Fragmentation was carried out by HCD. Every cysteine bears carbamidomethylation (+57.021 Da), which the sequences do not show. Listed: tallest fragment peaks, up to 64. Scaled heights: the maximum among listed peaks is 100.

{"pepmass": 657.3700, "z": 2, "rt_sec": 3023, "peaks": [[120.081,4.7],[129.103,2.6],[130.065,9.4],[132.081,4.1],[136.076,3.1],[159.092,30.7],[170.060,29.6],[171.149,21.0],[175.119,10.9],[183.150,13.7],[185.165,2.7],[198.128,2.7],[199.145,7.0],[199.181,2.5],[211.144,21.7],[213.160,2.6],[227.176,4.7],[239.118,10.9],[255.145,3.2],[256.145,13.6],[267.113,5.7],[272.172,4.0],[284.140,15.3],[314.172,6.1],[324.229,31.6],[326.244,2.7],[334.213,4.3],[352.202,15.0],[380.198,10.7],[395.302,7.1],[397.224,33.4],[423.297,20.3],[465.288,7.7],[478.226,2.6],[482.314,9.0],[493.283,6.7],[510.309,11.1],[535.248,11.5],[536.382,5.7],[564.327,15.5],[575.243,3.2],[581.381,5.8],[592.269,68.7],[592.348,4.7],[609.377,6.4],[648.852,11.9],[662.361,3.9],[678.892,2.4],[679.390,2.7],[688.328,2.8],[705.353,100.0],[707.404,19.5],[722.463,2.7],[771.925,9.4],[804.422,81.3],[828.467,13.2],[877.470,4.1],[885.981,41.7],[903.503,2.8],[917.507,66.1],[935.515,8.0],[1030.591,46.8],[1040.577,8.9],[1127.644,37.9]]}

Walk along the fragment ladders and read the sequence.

Precursor record: m/z 657.3700 | charge 2+ | neutral mass 1312.725 Da.

The y series goes from the C-terminus, and its starting value is water plus a proton (19.018):
y1 175.119: +156.101 = R
y ion 478.226: +303.107 = a gap (residues unknown)
y ion 535.248: +57.022 = G
y ion 592.269: +57.021 = G
y ion 705.353: +113.084 = L/I
y ion 804.422: +99.069 = V
y ion 917.507: +113.085 = L/I
y ion 1030.591: +113.084 = L/I
y ion 1127.644: +97.053 = P
End of the y ladder to MH+: 186.09 = W

b ions read from the N-terminal end; the starting point is a proton (1.007):
b2 284.140: +283.133 = a mass that would fit P + W
b3 397.224: +113.084 = L/I
b4 510.309: +113.085 = L/I
b5 609.377: +99.068 = V
b6 722.463: +113.086 = L/I

Reading, N- to C-terminus: WPLLVLGG{303.107}R (unresolved stretches are given as masses). Leu and Ile weigh the same, so both are written L.

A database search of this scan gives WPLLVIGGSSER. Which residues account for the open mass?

303.107: SSE, 303.107 by calculation
The whole peptide comes to 1312.714 Da, against 1312.725 measured.

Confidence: 90%
Labelled peaks: 159.092 imm W | 175.119 y1 | 183.150 internal PL-CO | 185.165 internal LV-CO | 199.181 internal LL-CO | 211.144 internal PL | 213.160 internal LV | 227.176 internal LL | 256.145 a2 | 284.140 b2 | 324.229 internal PLL | 326.244 internal LLV | 397.224 b3 | 423.297 internal PLLV | 478.226 y4 | 482.314 a4 | 510.309 b4 | 535.248 y5 | 536.382 internal PLLVI | 564.327 y11++ | 575.243 y6-NH3 | 581.381 a5 | 592.269 y6 | 609.377 b5 | 648.852 parent-NH3++ | 688.328 y7-NH3 | 705.353 y7 | 722.463 b6 | 804.422 y8 | 917.507 y9 | 1030.591 y10 | 1127.644 y11